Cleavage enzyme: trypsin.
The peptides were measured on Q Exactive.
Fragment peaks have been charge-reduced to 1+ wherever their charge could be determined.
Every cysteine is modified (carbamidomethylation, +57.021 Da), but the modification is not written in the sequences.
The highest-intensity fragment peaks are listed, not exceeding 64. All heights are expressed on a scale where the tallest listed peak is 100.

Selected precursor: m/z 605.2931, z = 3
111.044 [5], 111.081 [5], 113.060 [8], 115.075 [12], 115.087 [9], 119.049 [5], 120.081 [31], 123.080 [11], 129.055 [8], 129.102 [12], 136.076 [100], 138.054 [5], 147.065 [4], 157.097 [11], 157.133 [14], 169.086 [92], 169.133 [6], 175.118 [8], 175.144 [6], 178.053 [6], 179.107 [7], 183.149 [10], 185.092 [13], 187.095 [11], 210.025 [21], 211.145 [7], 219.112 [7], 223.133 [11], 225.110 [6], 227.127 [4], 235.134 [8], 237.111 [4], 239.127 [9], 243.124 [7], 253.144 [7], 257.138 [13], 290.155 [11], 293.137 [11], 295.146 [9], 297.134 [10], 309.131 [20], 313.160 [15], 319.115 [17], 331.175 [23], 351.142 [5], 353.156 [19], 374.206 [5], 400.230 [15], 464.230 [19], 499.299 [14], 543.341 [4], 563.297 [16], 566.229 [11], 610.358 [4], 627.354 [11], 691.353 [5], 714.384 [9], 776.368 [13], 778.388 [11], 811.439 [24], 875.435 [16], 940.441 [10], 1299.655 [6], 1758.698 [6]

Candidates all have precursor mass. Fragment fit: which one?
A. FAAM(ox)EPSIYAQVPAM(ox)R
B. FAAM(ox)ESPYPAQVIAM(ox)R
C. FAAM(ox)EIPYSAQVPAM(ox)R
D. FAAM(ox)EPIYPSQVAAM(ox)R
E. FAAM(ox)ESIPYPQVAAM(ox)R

It's D: FAAM(ox)EPIYPSQVAAM(ox)R.

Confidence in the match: 99%
Identified fragments: Imm-F = 120.081 | Imm-Y = 136.076 | y1 = 175.118 | b2 = 219.112 | b3 = 290.155 | PIY internal = 374.206 | y4-CH4SO = 400.230 | y4 = 464.230 | y5-CH4SO = 499.299 | y5 = 563.297 | b5 = 566.229 | y6-CH4SO = 627.354 | y6 = 691.353 | b7 = 776.368 | y7 = 778.388 | y8-CH4SO = 811.439 | y8 = 875.435